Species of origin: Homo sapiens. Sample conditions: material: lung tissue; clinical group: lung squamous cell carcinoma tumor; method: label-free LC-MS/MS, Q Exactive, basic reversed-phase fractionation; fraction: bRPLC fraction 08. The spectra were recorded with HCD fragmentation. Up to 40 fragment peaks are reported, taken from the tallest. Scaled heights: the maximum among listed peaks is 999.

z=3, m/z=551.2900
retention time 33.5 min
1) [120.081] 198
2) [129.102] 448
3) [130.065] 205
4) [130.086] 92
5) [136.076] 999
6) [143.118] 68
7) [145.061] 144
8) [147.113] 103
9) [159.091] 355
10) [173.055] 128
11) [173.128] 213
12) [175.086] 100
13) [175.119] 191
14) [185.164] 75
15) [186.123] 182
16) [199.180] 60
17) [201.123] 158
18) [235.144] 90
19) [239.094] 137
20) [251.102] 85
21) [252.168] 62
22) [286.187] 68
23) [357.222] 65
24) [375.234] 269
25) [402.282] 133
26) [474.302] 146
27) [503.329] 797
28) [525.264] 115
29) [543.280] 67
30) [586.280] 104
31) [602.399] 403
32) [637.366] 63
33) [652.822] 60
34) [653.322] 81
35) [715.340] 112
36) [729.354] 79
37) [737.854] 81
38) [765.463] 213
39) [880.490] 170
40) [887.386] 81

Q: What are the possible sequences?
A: [+43.0058]-EGKEVWDYVTVRK (confidence 0.90)

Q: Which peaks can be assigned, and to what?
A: 129.10 -> y1-H2O+, 130.09 -> y1-NH3+, 136.08 -> immonium Y, 145.06 -> a1+, 147.11 -> y1+, 159.09 -> immonium W, 173.06 -> b1+, 173.13 -> VT-CO internal, 186.12 -> GK internal, 201.12 -> VT internal, 252.17 -> y4++, 286.19 -> y2-NH3+, 357.22 -> TVR internal, 402.28 -> y3+, 503.33 -> y4+, 586.28 -> b5+, 602.40 -> y5+, 765.46 -> y6+, 880.49 -> y7+, 887.39 -> b7+